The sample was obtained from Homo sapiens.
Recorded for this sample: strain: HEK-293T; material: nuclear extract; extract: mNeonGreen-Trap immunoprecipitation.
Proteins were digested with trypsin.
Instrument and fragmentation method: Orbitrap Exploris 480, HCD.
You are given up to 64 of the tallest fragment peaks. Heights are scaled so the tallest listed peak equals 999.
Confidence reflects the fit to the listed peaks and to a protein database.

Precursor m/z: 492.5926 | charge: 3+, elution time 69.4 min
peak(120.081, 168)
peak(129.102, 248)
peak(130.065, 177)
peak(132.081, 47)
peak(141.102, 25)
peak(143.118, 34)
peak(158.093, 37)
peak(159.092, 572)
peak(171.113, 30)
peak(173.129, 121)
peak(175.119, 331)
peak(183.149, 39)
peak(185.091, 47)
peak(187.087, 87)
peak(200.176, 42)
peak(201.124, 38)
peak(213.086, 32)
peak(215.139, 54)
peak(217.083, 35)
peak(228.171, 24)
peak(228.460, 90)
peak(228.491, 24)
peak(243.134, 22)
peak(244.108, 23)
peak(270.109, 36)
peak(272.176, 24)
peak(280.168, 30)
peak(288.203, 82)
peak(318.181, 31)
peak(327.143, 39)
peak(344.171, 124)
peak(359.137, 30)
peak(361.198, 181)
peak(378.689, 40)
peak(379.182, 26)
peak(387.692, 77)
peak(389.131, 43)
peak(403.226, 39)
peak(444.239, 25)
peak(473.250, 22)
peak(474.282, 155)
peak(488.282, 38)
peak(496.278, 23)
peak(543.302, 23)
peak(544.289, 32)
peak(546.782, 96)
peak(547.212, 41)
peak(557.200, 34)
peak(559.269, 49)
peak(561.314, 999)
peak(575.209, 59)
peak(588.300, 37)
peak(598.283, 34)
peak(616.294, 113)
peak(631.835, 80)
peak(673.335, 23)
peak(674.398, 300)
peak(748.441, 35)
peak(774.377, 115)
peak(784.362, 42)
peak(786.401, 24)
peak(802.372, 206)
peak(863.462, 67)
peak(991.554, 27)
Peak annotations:
175.12  y1
361.20  y2
474.28  y3
561.31  y4
674.40  y5
228.17  b2
559.27  b5
616.29  b6
802.37  b7
158.09  y1-NH3
344.17  y2-NH3
543.30  y4-H2O
544.29  y4-NH3
598.28  b6-H2O
784.36  b7-H2O
200.18  a2
588.30  a6
774.38  a7
173.13  int(IS-CO)
201.12  int(IS)
217.08  int(SE)
244.11  int(GW)
359.14  int(DGW)
389.13  int(SEDG)
159.09  imm W
Call: KVSEDGWISLWR - 99%
Modified residues: none
Explained intensity: 63%
Backbone bonds with an ion: 8 of 11
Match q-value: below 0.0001
Protein match: Mitochondrial glutathione transporter SLC25A40 (SLC25A40, Q8TBP6)
Order not fixed by the main ion series: K1-V2, S3-D5